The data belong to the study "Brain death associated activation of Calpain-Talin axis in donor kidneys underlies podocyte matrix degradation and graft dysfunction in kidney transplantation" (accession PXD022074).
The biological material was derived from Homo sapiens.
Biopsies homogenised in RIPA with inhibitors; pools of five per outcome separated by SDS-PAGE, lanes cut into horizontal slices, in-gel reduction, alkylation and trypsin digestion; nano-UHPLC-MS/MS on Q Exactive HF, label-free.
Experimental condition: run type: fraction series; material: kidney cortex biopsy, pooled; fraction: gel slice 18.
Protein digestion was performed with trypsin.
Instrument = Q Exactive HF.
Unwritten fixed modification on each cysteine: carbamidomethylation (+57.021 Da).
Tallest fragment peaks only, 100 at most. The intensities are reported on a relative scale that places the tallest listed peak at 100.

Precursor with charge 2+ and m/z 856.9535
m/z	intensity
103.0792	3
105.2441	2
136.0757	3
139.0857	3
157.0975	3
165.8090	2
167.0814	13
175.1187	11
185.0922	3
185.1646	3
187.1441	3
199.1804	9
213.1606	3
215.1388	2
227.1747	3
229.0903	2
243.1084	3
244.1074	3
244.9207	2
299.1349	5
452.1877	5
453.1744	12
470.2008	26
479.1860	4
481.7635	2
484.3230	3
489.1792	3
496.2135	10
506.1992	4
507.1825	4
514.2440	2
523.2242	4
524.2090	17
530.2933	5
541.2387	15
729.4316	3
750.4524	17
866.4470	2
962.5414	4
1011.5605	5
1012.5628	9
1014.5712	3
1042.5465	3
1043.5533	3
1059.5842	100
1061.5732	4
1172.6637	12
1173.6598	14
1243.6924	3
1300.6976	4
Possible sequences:
1. [+42.0106]-AANNGALPPDLSYIVR 0.75
2. none of these 0.25
Observed mass: 1711.892 Da
Peak labels: 175.1187 is y1 +R, 750.4524 is y6, 962.5414 is y8 +PD, 481.7635 is y8++, 1059.5842 is y9 +P, 530.2933 is y9++, 1172.6637 is y10 +L, 1243.6924 is y11 +A, 185.0922 is b2 +[+42.0106]-AA, 299.1349 is b3 +N, 470.2008 is b5 +NG, 541.2387 is b6 +A, 1042.5465 is y9-NH3, 167.0814 is b2-H2O, 452.1877 is b5-H2O, 453.1744 is b5-NH3, 523.2242 is b6-H2O, 524.2090 is b6-NH3, 157.0975 is a2, 185.1646 is internal-IV-CO, 213.1606 is internal-IV, 243.1084 is internal-NGA, 136.0757 is immonium Y, 1043.5533 is y9-NH3 isotope, 1173.6598 is y10 isotope